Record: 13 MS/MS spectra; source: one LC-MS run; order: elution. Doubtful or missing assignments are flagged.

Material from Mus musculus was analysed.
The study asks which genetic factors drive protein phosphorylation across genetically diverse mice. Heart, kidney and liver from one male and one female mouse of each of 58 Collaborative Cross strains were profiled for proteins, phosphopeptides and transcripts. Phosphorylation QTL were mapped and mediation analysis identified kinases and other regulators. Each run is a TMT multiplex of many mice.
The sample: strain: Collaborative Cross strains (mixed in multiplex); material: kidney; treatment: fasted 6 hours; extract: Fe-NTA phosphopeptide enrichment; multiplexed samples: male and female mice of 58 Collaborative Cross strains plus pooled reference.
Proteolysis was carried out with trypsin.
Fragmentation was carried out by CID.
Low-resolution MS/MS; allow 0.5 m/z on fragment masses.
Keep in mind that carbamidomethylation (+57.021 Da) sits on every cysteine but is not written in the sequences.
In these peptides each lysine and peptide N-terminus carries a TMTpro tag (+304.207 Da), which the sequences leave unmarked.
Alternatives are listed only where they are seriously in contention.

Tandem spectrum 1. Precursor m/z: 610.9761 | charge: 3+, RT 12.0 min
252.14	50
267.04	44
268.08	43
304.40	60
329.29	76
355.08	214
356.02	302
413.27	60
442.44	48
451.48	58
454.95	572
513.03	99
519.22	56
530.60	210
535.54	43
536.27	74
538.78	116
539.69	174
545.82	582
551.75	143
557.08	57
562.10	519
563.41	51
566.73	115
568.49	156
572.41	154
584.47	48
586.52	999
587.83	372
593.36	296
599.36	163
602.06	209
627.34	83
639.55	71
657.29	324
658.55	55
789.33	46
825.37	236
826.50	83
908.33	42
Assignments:
y5 627.34
y9(2+) 539.69
y10(2+) +P 587.83
b3 +HSQ 657.29
b3(2+) 329.29
y10-H3PO4(2+) 538.78
b6-H3PO4(2+) or y8-H3PO4(2+) 454.95
y7 or b5 825.37
Plausible peptides:
#1 HSQPAT[Phospho]PTPLQNR, probability 0.65
#2 HSQPATPT[Phospho]PLQNR, probability 0.30
Measured neutral mass: 1829.906 Da

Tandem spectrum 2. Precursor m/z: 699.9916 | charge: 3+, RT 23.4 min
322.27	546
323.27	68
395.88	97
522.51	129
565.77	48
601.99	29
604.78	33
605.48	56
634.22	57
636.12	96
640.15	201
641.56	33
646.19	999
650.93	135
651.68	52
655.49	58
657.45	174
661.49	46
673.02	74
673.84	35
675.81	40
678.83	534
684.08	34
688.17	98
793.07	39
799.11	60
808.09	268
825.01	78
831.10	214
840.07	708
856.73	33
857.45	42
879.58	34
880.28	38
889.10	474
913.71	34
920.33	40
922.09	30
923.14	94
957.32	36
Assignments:
y2 +FR 322.27
y9 957.32
b3 +SLE 634.22
b4(2+) +R 395.88
b13(2+) 831.10
b14(2+) +D 889.10
y13-H3PO4(2+) 684.08
b7-H3PO4(2+) 522.51
b8-H3PO4(2+) 565.77
b14-H3PO4(2+) 840.07
b15-H3PO4(2+) 913.71
Plausible peptides:
#1 SLERPSS[Phospho]SASM[Oxidation]AGDFR, probability 0.75
#2 SLERPS[Phospho]SSASM[Oxidation]AGDFR, probability 0.10
#3 SLERPSSS[Phospho]ASM[Oxidation]AGDFR, probability 0.05
#4 SLERPSSSAS[Phospho]M[Oxidation]AGDFR, probability 0.05
Measured neutral mass: 2096.953 Da

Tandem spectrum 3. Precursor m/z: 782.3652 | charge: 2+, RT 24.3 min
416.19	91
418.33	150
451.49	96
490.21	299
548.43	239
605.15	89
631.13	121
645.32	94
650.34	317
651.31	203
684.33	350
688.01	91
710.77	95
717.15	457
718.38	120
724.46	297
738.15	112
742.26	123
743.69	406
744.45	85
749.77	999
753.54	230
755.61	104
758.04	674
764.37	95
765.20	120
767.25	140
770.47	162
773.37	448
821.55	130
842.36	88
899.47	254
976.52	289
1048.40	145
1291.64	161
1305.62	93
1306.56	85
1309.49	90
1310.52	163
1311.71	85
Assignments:
y4 490.21
y5 +D 605.15
y7 +SE 821.55
b1 +L 418.33
b4 +SAS[Phospho] 743.69
y10-H3PO4 1048.40
b4-H3PO4 645.32
b7-H3PO4 976.52
b10-H3PO4 1291.64
a3 548.43
parent-H2O(2+) 773.37
Plausible peptides:
#1 LSAS[Phospho]SEDISDR, probability 0.70
#2 LS[Phospho]ASSEDISDR, probability 0.20
#3 LSASS[Phospho]EDISDR, probability 0.05
Measured neutral mass: 1562.716 Da

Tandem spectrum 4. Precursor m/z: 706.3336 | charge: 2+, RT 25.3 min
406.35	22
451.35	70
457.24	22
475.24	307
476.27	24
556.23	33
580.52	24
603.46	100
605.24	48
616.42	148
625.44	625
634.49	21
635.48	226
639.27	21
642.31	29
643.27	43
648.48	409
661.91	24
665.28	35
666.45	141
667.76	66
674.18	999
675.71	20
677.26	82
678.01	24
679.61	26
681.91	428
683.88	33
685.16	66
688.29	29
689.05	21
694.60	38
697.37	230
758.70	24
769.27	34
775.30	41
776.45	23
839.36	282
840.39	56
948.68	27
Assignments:
y4 556.23
y5 +S 643.27
y7 +PV 839.36
b1 +T 406.35
b4 +S[Phospho]PV 769.27
b2-H3PO4 475.24
a3 642.31
parent-H2O(2+) 697.37
b2-H3PO4+i 476.27
y7+i 840.39
Plausible peptides:
#1 TS[Phospho]PVSFM[Oxidation]SR, probability 0.98
Measured neutral mass: 1410.653 Da
Residues whose order the peaks leave open: P3-V4, F6-R9

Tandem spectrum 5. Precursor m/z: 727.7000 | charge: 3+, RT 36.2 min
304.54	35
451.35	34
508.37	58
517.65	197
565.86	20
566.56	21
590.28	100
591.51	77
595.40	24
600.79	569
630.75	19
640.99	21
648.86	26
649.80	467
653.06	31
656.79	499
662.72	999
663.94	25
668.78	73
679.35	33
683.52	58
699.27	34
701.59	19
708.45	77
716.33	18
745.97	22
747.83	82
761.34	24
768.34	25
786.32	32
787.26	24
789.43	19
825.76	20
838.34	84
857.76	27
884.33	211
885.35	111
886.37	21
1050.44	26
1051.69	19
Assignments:
y1 +K 451.35
y6(2+) 517.65
y7(2+) +S[Phospho] 600.79
y8(2+) +P 649.80
y10(2+) +PV 747.83
b5 884.33
b3-H3PO4 590.28
b5-H3PO4 786.32
b7-H3PO4 1050.44
b7-H2O(2+) 565.86
b5+i 885.35
Plausible peptides:
#1 ESS[Phospho]PVPS[Phospho]PTLDRK, probability 0.80
#2 ES[Phospho]SPVPS[Phospho]PTLDRK, probability 0.15
Measured neutral mass: 2180.078 Da

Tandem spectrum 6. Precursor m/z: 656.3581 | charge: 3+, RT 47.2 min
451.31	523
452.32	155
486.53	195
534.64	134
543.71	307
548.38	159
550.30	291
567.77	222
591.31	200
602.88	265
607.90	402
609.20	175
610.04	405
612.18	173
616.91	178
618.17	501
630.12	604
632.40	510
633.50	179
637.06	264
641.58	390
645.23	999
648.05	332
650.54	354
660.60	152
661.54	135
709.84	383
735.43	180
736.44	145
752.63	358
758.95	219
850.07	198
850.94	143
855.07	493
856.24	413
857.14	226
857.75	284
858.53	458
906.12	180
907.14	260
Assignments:
y1 +K 451.31
y2 +V 550.30
y4 +GQ 735.43
b4 858.53
b5(2+) +I 486.53
b6(2+) +N 543.71
b7(2+) +F 616.91
b8(2+) +G 645.23
b10(2+) +QV 758.95
b7-H3PO4(2+) 567.77
b9-H3PO4(2+) 660.60
b10-H3PO4(2+) or b9(2+) 709.84
parent-H2O(3+) 650.54
y1+i 452.32
Plausible peptides:
#1 TRS[Phospho]EINFGQVK, probability 0.90
#2 T[Phospho]RSEINFGQVK, probability 0.05
Measured neutral mass: 1966.052 Da
Residues whose order the peaks leave open: T1-E4

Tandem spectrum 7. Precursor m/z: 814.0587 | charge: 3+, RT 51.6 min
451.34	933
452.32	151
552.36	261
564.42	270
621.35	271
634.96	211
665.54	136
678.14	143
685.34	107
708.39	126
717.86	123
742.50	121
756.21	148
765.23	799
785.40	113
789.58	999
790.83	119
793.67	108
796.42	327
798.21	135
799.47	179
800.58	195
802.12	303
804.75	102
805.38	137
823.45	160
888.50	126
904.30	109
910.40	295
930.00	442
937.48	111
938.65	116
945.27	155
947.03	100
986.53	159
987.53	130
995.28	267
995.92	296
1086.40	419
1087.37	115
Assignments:
y1 +K 451.34
y2 +L 564.42
y3 +G 621.35
y4 +S 708.39
y5 +D 823.45
y10(2+) 678.14
b7 1086.40
b14(2+) 910.40
b16(2+) +GL 995.92
b15-H2O(2+) 930.00
b16-H2O(2+) 986.53
b4 or y12(2+) 785.40
y1+i 452.32
b7+i 1087.37
Plausible peptides:
#1 S[Phospho]PTDSDVSLDSEDSGLK, probability 0.65
#2 SPT[Phospho]DSDVSLDSEDSGLK, probability 0.20
#3 SPTDS[Phospho]DVSLDSEDSGLK, probability 0.10
Measured neutral mass: 2439.154 Da

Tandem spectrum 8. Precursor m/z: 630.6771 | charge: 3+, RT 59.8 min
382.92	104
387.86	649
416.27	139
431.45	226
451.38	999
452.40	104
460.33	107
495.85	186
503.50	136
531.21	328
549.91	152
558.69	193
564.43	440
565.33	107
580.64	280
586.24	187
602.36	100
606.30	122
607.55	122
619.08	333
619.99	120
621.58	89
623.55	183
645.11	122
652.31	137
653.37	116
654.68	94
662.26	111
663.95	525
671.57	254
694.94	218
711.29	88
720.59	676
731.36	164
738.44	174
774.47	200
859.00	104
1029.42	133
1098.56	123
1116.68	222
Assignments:
y1 +K 451.38
y2 +L 564.43
y4 +PL 774.47
y4(2+) 387.86
y5(2+) +S 431.45
y6(2+) +E 495.85
b8 1029.42
b10(2+) +SP 607.55
b11(2+) +L 663.95
b12(2+) +L 720.59
y9-H3PO4(2+) 602.36
y12-H3PO4(2+) 694.94
b5-H2O 738.44
b9-H2O(2+) 549.91
b9(2+) or b10-H3PO4(2+) 558.69
b9 or y8-H2O 1116.68
y1+i 452.40
y2+i 565.33
Plausible peptides:
#1 VAGGS[Phospho]GSESPLLK, probability 0.75
#2 VAGGSGS[Phospho]ESPLLK, probability 0.20
Measured neutral mass: 1889.009 Da

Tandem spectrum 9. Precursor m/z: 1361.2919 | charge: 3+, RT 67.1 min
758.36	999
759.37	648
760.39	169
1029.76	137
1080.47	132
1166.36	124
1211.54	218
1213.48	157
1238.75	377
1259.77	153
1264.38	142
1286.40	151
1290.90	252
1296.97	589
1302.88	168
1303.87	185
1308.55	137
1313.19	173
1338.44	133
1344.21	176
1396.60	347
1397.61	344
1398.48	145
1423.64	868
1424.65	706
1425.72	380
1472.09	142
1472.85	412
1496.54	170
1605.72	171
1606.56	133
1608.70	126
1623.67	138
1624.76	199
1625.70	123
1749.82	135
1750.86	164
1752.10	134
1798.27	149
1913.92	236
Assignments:
y6 758.36
y10 1211.54
y12 +AN 1396.60
y15 +GAV 1623.67
y28(2+) 1472.85
b8 1080.47
b12 1423.64
b16 1749.82
b21(2+) 1166.36
b28(2+) 1472.09
y11-NH3 1308.55
y15-H2O 1605.72
b33-H2O(2+) 1750.86
y12+i 1397.61
b12+i 1424.65
y15-H2O+i 1606.56
Plausible peptides:
#1 GQPGSAYDGTGQPSAAYLSMSQGAVANANST[Phospho]PPPYER, probability 0.55
#2 GQPGSAYDGTGQPSAAYLSMSQGAVANANS[Phospho]TPPPYER, probability 0.30
Measured neutral mass: 4080.854 Da

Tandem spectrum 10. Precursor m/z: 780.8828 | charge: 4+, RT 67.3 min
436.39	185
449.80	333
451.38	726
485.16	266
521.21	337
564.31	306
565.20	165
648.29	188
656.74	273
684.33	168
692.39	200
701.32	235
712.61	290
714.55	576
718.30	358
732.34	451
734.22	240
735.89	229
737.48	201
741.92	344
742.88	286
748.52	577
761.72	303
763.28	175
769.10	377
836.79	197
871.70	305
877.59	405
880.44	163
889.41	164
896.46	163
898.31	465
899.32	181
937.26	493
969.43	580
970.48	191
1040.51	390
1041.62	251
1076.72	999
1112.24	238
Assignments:
y1 +K 451.38
y14(2+) 877.59
y18(2+) 1076.72
y19(2+) +A 1112.24
b5 898.31
b6 +A 969.43
b5-H2O 880.44
b5+i 899.32
b6+i 970.48
Plausible peptides:
#1 SS[Phospho]PEIAPSDVTDESEAVTVAGNEK, probability 0.75
#2 S[Phospho]SPEIAPSDVTDESEAVTVAGNEK, probability 0.10
Measured neutral mass: 3119.502 Da

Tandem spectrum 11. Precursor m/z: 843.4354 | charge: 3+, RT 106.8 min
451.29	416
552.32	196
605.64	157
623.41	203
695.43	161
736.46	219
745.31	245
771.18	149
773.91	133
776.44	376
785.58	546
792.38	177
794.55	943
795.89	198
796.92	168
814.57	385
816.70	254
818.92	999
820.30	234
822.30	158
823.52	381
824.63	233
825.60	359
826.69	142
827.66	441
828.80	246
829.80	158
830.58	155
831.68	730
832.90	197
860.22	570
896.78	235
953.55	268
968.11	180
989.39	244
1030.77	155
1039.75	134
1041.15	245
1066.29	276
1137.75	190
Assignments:
y1 +K 451.29
y2 +T 552.32
y3 +A 623.41
b14(2+) 896.78
b15(2+) +L 953.55
b16(2+) +A 989.39
b17(2+) +T 1039.75
b17-H2O(2+) 1030.77
y4 or y10(2+) 736.46
Plausible peptides:
#1 SPDPDAVADS[Phospho]GPLWLATK, probability 0.65
#2 S[Phospho]PDPDAVADSGPLWLATK, probability 0.25
Measured neutral mass: 2527.284 Da

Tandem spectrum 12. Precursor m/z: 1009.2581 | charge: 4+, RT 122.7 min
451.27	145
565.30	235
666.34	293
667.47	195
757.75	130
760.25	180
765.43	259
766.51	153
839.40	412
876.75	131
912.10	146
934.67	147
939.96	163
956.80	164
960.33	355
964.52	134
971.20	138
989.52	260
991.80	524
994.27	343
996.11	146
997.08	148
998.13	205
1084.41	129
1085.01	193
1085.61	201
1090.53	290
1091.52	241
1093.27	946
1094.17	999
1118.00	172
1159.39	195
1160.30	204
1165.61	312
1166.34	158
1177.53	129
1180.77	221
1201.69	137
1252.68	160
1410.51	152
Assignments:
y1 +K 451.27
y2 +N 565.30
y3 +T 666.34
y4 +V 765.43
y11(2+) 839.40
y16(2+) 1093.27
y18(2+) +GS 1165.61
b6 1090.53
b7 +S 1177.53
b7-H2O 1159.39
b15-H3PO4(2+) 876.75
y4+i 766.51
b6+i 1091.52
Plausible peptides:
#1 LQS[Phospho]TEFSPSGSEAGSPGLQIYPYEM[Oxidation]LVVTNK, probability 0.35
#2 LQSTEFS[Phospho]PSGSEAGSPGLQIYPYEM[Oxidation]LVVTNK, probability 0.25
#3 LQST[Phospho]EFSPSGSEAGSPGLQIYPYEM[Oxidation]LVVTNK, probability 0.15
#4 LQSTEFSPSGSEAGS[Phospho]PGLQIYPYEM[Oxidation]LVVTNK, probability 0.05
#5 something unlisted, probability 0.20
Measured neutral mass: 4033.003 Da

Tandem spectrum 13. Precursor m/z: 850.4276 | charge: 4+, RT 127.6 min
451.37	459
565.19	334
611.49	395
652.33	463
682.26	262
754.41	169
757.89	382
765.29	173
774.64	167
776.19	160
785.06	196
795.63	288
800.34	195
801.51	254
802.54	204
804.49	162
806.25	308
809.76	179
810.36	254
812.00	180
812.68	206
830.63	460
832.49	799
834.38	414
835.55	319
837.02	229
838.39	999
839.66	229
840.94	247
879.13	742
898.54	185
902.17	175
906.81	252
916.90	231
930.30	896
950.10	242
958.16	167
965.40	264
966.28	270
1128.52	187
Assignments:
y1 +K 451.37
y2 +N 565.19
y3 +S 652.33
y4 +L 765.29
y11(2+) 830.63
y12(2+) +P 879.13
b5 965.40
b6 +Y 1128.52
Plausible peptides:
#1 YVWLVYEQEQPLS[Phospho]CDEPILSNK, probability 0.85
#2 something unlisted, probability 0.15
Measured neutral mass: 3397.681 Da
Residues whose order the peaks leave open: Y1-V5, E7-Q10, L12-I18